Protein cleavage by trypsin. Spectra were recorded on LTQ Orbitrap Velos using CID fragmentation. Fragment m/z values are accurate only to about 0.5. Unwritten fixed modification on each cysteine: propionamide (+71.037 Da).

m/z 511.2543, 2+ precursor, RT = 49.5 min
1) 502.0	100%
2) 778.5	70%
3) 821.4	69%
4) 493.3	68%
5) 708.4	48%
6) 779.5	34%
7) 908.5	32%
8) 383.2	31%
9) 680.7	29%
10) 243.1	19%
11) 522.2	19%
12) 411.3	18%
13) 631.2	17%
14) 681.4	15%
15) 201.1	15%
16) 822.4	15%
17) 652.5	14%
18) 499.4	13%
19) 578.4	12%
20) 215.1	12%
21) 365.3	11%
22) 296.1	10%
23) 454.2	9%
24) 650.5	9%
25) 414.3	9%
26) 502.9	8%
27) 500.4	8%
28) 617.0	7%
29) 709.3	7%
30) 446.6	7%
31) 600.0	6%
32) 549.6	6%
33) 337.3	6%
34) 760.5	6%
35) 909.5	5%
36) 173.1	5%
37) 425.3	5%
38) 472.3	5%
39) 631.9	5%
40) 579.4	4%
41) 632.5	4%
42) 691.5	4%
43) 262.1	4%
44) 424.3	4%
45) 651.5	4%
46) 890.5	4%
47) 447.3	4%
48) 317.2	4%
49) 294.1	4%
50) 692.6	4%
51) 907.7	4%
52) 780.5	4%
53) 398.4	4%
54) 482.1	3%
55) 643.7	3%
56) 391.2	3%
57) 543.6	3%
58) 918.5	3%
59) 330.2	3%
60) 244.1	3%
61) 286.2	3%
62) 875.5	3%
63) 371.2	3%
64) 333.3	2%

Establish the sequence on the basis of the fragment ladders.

With a charge of 2+, the precursor at m/z 511.2543 amounts to 1020.494 Da as a neutral molecule.

y-ion ladder, read starting at the C-terminus, from H2O plus a proton (19.018):
y2 262.1: +243.1 = a gap that fits D + K/Q, or E + N, or G + W, or R + S (order open)
y3 391.2: +129.1 = E
y4 522.2: +131.0 = M
y5 708.4: +186.2 = W
y6 821.4: +113.0 = L/I
y7 908.5: +87.1 = S
Remainder from the last y ion to MH+: 113.0 = L/I

b series | from N-terminus | start H+ (1.007):
b2 201.1: +200.1 = a gap that fits A + E, or L/I + S, or T + V (order open)
b4 500.4: +299.3 = a gap that fits L/I + W (order open)
b6 760.5: +260.1 = a gap that fits E + M, or F + L/I, or L/I + M(+15.99), or P + Y (order open)
b7 875.5: +115.0 = D
Between the last b ion and the whole peptide (MH+ - H2O): 128.0 = K/Q

Peptide: ISLWMEDK | calculated mass: 1020.495 Da. These steps cannot tell L from I or K from Q.

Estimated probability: 0.99
Fragment matches:
m/z 262.1: y2
m/z 391.2: y3
m/z 522.2: y4
m/z 708.4: y5
m/z 821.4: y6
m/z 411.3: y6²⁺
m/z 908.5: y7
m/z 201.1: b2
m/z 500.4: b4
m/z 760.5: b6
m/z 875.5: b7
m/z 890.5: y7-H2O
m/z 296.1: b3-H2O
m/z 173.1: a2
m/z 286.2: a3
m/z 472.3: a4
m/z 502.0: precursor-H2O²⁺
m/z 709.3: y5 M+1
m/z 822.4: y6 M+1
m/z 909.5: y7 M+1